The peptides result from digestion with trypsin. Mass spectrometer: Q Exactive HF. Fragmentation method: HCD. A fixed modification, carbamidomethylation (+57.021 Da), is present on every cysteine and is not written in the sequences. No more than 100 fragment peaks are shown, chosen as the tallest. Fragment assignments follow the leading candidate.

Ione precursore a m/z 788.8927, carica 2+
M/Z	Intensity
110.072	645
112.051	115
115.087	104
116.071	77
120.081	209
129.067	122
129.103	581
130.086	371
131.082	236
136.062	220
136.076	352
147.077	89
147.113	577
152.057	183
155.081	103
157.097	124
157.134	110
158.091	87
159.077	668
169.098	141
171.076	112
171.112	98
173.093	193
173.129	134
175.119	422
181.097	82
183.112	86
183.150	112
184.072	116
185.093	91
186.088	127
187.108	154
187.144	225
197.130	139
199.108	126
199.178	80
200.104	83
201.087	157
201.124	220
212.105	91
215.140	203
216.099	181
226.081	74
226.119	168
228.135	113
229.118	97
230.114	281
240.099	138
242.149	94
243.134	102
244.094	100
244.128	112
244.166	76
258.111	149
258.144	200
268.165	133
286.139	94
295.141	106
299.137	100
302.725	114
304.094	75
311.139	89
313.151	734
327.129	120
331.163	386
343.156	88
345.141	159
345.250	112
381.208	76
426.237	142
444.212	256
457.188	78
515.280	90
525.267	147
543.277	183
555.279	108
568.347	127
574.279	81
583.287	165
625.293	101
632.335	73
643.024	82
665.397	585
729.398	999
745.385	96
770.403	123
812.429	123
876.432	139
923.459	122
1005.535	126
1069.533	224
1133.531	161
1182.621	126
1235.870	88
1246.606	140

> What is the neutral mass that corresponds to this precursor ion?
1575.771 Da, from (m/z − 1.00728) × 2.

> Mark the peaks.
729.398: y6
313.151: b4-18
159.077: b2
665.397: y6-64
129.103: y1-18
147.113: y1
331.163: b4
130.086: y1-17
230.114: b3
131.082: a2
1069.533: y9-64
258.144: y2-17
226.119: internal-AAT-18
583.287: internal-PPM[Oxidation]LQ
1133.531: y9
426.237: b5-18
1246.606: y10
876.432: y7
568.347: y5-64
1182.621: y10-64
812.429: y7-64
244.128: internal-AAT
555.279: b6-18
212.105: b3-18

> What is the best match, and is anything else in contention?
{"SAATIEQM[Oxidation]PPM[Oxidation]LQK": "high, 99%"}

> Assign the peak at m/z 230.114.
m/z 230.114 corresponds to b3, i.e. the first 3 residues (SAA), charge 1+.

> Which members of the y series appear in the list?
y1, y6, y7, y9 and y10.